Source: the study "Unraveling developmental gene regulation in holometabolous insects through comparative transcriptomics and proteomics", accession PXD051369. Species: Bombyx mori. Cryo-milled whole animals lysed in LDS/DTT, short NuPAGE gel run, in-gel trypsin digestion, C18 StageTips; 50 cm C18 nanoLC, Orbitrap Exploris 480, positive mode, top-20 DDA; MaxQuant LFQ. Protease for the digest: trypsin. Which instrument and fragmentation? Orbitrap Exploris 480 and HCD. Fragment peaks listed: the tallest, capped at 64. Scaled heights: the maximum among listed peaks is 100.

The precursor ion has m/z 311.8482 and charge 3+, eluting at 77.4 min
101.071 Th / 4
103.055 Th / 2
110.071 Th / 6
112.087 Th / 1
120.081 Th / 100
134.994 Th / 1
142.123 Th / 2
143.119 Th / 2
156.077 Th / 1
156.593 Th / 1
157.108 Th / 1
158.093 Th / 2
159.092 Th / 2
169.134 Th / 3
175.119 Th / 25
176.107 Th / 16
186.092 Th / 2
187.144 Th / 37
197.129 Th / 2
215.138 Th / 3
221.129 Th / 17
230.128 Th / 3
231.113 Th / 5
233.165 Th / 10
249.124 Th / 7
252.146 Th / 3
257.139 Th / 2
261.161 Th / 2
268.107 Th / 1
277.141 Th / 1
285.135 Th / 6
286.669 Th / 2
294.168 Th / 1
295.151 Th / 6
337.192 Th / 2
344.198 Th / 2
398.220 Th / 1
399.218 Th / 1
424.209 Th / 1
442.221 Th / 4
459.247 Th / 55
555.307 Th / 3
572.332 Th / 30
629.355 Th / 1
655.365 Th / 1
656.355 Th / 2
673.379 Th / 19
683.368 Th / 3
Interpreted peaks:
175.119,y1
156.593,y2++
459.247,y3
230.128,y3++
572.332,y4
286.669,y4++
673.379,y5
337.192,y5++
261.161,b2
157.108,y1-H2O
158.093,y1-NH3
294.168,y2-H2O
295.151,y2-NH3
442.221,y3-NH3
555.307,y4-NH3
655.365,y5-H2O
656.355,y5-NH3
344.198,b3-H2O
233.165,a2
187.144,int(TI-CO)
197.129,int(TI-H2O)
215.138,int(TI)
221.129,int(FT-CO)
231.113,int(FT-H2O)
249.124,int(FT)
257.139,int(FH-CO)
285.135,int(FH)
398.220,int(IFH)
110.071,imm H
112.087,imm R-NH3
120.081,imm F
Ranking:
#1 LFTIFHR: 0.99
Mods: none | Elemental formula: C46H68N12O9 | Calculated mass: 932.5232 Da | Share of listed intensity explained: 89% | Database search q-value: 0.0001 | Source protein: Phosphatidylinositol transfer protein N-terminal domain-containing protein (A0A8R1WIL8) | Protein positions: 221-227 | Taxon: Bombyx mori | Residues the ladder does not order: L1-F2